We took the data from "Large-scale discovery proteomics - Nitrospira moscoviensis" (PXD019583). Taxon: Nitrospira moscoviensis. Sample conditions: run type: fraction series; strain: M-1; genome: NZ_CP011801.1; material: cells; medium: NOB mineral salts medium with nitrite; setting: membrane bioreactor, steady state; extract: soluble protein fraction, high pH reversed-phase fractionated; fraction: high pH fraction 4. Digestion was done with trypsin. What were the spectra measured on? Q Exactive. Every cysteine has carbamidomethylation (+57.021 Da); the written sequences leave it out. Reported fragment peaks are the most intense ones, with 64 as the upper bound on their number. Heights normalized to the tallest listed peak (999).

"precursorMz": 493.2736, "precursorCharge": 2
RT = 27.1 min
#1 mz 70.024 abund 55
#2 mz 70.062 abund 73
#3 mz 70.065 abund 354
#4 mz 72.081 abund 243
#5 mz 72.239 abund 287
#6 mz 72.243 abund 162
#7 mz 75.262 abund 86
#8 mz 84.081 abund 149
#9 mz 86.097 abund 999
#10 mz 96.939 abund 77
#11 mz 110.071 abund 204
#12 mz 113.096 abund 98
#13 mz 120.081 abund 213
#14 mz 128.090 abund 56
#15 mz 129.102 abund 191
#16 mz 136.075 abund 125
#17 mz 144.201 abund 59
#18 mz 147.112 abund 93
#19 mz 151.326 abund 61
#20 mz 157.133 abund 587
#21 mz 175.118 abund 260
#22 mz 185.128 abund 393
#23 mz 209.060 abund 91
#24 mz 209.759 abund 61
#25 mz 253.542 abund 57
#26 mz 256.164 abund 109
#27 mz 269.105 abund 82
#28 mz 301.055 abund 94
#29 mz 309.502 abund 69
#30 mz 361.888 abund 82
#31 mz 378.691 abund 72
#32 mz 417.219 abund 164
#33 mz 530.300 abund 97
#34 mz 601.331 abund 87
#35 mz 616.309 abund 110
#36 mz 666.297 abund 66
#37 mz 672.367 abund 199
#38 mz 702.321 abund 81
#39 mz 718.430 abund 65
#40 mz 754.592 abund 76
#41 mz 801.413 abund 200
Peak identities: y1 (175.118), y4 (417.219), y5 (530.300), y6 (601.331), y7 (672.367), y8 (801.413), b2 (185.128), a2 (157.133), internal-AAL (256.164), imm(L/I) (86.097)
Peptide: AIEAALAGNR
Posterior probability: 99%
Chemical formula: C41H72N14O14 | Calculated monoisotopic mass: 984.5352 Da | Precursor mass error: -2.6 ppm | Matched intensity: 46% | Cleavages seen: 6 of 9 | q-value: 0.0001 | Measured neutral mass: 984.533 Da | Stretches of unproven order: A1-I2, A7-N9